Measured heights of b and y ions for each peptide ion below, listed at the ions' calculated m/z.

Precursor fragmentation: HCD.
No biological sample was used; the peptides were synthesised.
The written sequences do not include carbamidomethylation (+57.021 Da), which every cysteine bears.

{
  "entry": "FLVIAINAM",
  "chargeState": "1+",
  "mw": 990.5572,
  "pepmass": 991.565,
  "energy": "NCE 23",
  "Mz": [360.228, 473.312, 519.260, 544.349, 632.344, 657.433, 771.476, 842.513],
  "int": [8, 18, 15, 100, 36, 61, 17, 64],
  "annotation": ["b3", "b4", "y5", "b5", "y6", "b6", "b7", "b8"]
}

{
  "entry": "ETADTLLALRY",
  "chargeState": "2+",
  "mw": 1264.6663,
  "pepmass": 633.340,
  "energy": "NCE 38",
  "Mz": [182.081, 231.098, 302.135, 338.182, 417.162, 451.266, 518.209, 522.303, 631.293, 635.388, 748.472, 849.519, 964.546, 1035.583, 1136.631],
  "int": [3, 11, 1, 16, 2, 22, 2, 77, 1, 100, 47, 46, 33, 35, 2],
  "annotation": ["y1", "b2", "b3", "y2", "b4", "y3", "b5", "y4", "b6", "y5", "y6", "y7", "y8", "y9", "y10"]
}

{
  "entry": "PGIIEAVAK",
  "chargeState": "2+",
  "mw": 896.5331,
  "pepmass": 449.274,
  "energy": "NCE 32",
  "Mz": [147.113, 155.081, 218.150, 268.166, 317.218, 381.250, 388.255, 510.292, 517.298, 581.329, 630.382, 680.398, 743.466, 751.435, 800.488],
  "int": [32, 88, 47, 46, 17, 12, 25, 11, 35, 26, 62, 7, 28, 1, 100],
  "annotation": ["y1", "b2", "y2", "b3", "y3", "b4", "y4", "b5", "y5", "b6", "y6", "b7", "y7", "b8", "y8"]
}

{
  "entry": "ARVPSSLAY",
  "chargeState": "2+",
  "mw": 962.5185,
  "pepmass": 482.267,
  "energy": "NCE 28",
  "Mz": [182.081, 228.146, 253.118, 299.669, 327.214, 356.211, 366.202, 391.730, 511.299, 598.331, 637.319, 711.415, 782.452],
  "int": [76, 1, 35, 1, 3, 15, 1, 11, 2, 36, 1, 89, 100],
  "annotation": ["y1", "b2", "y2", "b6^2", "b3", "b7^2", "y3", "b8^2", "b5", "b6", "y6", "b7", "b8"]
}

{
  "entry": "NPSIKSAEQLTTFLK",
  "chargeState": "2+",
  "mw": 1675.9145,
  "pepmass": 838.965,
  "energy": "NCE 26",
  "Mz": [147.113, 212.103, 260.197, 299.135, 407.265, 412.219, 508.313, 540.314, 585.312, 609.361, 627.346, 633.359, 635.836, 689.901, 698.383, 709.370, 722.445, 733.417, 765.912, 781.943, 827.426, 850.503, 955.484, 979.546, 1050.583, 1068.568, 1137.615, 1265.710, 1378.794, 1465.826],
  "int": [17, 35, 24, 19, 18, 19, 18, 19, 5, 21, 25, 16, 5, 19, 7, 6, 6, 76, 6, 89, 8, 18, 6, 19, 35, 8, 100, 86, 16, 8],
  "annotation": ["y1", "b2", "y2", "b3", "y3", "b4", "y4", "b5", "b11^2", "y5", "b6", "y11^2", "b12^2", "y12^2", "b7", "b13^2", "y6", "y13^2", "b14^2", "y14^2", "b8", "y7", "b9", "y8", "y9", "b10", "y10", "y11", "y12", "y13"]
}

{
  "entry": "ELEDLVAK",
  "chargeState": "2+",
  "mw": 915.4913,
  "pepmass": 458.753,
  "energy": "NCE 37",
  "Mz": [147.113, 218.150, 243.134, 317.218, 430.302, 545.329, 674.372],
  "int": [100, 81, 6, 23, 7, 13, 27],
  "annotation": ["y1", "y2", "b2", "y3", "y4", "y5", "y6"]
}

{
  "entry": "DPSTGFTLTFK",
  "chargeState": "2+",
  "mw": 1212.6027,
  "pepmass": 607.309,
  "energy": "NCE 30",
  "Mz": [147.113, 213.087, 294.181, 300.119, 378.718, 395.229, 401.167, 457.753, 458.188, 508.313, 549.795, 605.257, 609.361, 706.304, 756.429, 813.451, 819.388, 914.498, 920.436, 1001.530, 1098.583],
  "int": [12, 36, 18, 23, 1, 25, 4, 2, 7, 11, 28, 4, 24, 3, 27, 100, 3, 63, 2, 70, 2],
  "annotation": ["y1", "b2", "y2", "b3", "y6^2", "y3", "b4", "y8^2", "b5", "y4", "y10^2", "b6", "y5", "b7", "y6", "y7", "b8", "y8", "b9", "y9", "y10"]
}

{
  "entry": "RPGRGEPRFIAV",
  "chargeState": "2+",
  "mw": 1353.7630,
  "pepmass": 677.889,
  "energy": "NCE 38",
  "Mz": [118.086, 189.123, 254.161, 311.183, 453.754, 467.284, 524.305, 527.289, 583.831, 599.838, 619.349, 653.348, 702.430, 888.494, 1198.669],
  "int": [5, 7, 12, 10, 11, 6, 17, 5, 7, 38, 18, 29, 100, 13, 8],
  "annotation": ["y1", "y2", "b2", "b3", "b8^2", "b4", "b5", "b9^2", "b10^2", "y11^2", "b11^2", "b6", "y6", "y8", "y11"]
}